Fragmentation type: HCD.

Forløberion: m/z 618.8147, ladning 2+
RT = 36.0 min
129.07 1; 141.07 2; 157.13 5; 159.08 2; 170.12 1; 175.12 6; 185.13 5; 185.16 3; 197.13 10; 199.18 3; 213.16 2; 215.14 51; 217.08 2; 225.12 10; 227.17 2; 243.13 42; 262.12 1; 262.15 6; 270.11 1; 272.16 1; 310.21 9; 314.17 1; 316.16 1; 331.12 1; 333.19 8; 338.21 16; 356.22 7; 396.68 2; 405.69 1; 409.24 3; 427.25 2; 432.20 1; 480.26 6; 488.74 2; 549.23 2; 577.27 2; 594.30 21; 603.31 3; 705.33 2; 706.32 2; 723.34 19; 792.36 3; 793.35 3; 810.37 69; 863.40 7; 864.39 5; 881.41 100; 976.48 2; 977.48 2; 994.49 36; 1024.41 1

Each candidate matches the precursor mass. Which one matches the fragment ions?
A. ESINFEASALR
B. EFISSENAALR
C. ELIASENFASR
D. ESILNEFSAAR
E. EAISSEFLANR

(C)
Matched b and y ions by option: 2 for A, 1 for B, 13 for C, 2 for D and 2 for E.

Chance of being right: 0.99
Explained peaks: [(141.07, "internal AS-18"), (157.13, "internal IA-28"), (159.08, "internal AS"), (175.12, "y1"), (185.13, "internal IA"), (199.18, "internal LI-28"), (215.14, "a2"), (217.08, "internal SE"), (225.12, "b2-18"), (227.17, "internal LI"), (243.13, "b2"), (262.12, "internal NF"), (262.15, "y2"), (272.16, "internal IAS"), (316.16, "y3-17"), (331.12, "internal SEN"), (333.19, "y3"), (338.21, "b3-18"), (356.22, "b3"), (396.68, "y7-18^2"), (405.69, "y7^2"), (409.24, "b4-18"), (427.25, "b4"), (432.20, "y8-18^2"), (480.26, "y4"), (488.74, "y9-18^2"), (577.27, "y5-17"), (594.30, "y5"), (705.33, "y6-18"), (723.34, "y6"), (792.36, "y7-18"), (793.35, "y7-17"), (810.37, "y7"), (863.40, "y8-18"), (864.39, "y8-17"), (881.41, "y8"), (976.48, "y9-18"), (994.49, "y9")]